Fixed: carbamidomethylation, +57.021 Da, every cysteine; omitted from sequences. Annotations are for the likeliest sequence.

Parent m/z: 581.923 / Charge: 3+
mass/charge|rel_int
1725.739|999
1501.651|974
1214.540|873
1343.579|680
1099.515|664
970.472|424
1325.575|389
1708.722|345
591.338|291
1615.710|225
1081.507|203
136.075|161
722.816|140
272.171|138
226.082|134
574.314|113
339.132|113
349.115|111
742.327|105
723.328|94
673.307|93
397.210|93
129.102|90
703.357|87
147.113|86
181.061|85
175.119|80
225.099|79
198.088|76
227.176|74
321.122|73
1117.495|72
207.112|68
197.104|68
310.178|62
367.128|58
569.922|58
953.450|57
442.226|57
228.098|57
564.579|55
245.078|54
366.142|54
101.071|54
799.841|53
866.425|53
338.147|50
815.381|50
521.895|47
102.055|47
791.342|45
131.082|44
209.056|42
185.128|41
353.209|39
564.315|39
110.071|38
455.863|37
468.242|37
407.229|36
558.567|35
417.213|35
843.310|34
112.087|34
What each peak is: 101.071 [a1] | 102.055 [immonium E] | 112.087 [immonium R-NH3] | 136.075 [immonium Y] | 175.119 [y1] | 225.099 [b2-H2O] | 226.082 [b2-NH3] | 245.078 [internal ED] | 272.171 [y2] | 442.226 [y6^2+] | 574.314 [y4-NH3] | 591.338 [y4] | 703.357 [y5-NH3] | 722.816 [y11^2+] | 742.327 [y12-H2O^2+] | 799.841 [y13-NH3^2+] | 843.310 [b8-H2O] | 866.425 [y6-NH3] | 953.450 [y7-NH3] | 970.472 [y7] | 1081.507 [y8-H2O] | 1099.515 [y8] | 1214.540 [y9] | 1325.575 [y10-H2O] | 1343.579 [y10] | 1501.651 [y12] | 1615.710 [y13]
Candidates:
1. QNGTEDESYEYRPR - 99%
Elemental formula: C72H106N22O29; Intensity explained: 64%; Backbone bonds with an ion: 11 of 13; Neutral mass: 1742.747 Da; Residues the ladder does not order: Y9-E10, Y11-R12

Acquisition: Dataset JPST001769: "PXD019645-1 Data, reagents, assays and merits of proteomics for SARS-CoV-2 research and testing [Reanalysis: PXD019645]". The peptides come from proteins digested with trypsin. Measured on Orbitrap Fusion Lumos.